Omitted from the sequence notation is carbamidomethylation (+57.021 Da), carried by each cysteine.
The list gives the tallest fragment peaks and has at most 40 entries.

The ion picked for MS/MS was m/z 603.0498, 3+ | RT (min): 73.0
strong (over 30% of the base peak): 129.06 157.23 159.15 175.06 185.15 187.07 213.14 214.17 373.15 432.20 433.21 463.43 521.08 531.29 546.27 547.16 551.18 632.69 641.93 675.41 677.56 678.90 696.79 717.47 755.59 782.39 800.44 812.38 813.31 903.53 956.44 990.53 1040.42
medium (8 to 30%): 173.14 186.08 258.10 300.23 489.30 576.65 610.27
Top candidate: RLLPALLVMTLAVVAAR
Confidence: 0.90
Mods: none | Molecular formula: C83H151N23O19S | Calculated mass: 1806.1277 Da | Mass error: -0.1 ppm | Explained intensity: 14% | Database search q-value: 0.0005 | From protein: Transmembrane acyltransferase (MSMEI_5384, I7FKJ7) | Protein positions: 89-105 | Observed mass: 1806.128 Da | Stretches of unproven order: R1-A5, L6-M9, T10-A12, V14-A16
Ion assignments: 129.06 (a1), 175.06 (y1), 258.10 (y5++), 300.23 (y3-NH3), 551.18 (b5), 696.79 (b13++), 800.44 (y8)

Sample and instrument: The sample was sourced from Mycolicibacterium smegmatis. Protein cleavage by trypsin. Which instrument? Orbitrap Fusion. The fragment scans are low resolution (about ±0.5 m/z).